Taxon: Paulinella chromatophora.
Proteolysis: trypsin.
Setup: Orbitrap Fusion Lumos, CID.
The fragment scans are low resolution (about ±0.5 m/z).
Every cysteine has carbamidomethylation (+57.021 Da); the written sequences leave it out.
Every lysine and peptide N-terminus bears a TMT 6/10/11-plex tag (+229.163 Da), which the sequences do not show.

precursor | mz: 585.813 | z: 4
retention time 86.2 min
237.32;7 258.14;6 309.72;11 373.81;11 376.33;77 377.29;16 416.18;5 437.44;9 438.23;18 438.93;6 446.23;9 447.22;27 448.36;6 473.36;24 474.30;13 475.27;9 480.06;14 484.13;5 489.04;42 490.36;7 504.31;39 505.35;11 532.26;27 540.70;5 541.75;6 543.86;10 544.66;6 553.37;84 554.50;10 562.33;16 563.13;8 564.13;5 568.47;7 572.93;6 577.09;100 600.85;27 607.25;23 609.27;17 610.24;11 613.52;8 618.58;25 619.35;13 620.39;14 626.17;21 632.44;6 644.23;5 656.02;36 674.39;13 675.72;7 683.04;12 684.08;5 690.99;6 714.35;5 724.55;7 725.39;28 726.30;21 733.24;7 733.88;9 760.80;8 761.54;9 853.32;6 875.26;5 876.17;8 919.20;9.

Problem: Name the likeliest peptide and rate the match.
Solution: M[+15.9949]IQQETFLNVADNSGAK [0.99]

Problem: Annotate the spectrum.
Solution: y1 (376.33); y2 (447.22); y3 (504.31); y10++ (609.27); y11++ (683.04); y12++ (733.88); b2 (490.36); b6++ (489.04); b10++ (725.39); b11++ (760.80); b14++ (919.20); y2 isotope (448.36); y3 isotope (505.35)

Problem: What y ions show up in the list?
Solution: y1, y2, y3, y10, y11 and y12.

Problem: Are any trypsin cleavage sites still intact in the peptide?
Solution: No missed sites.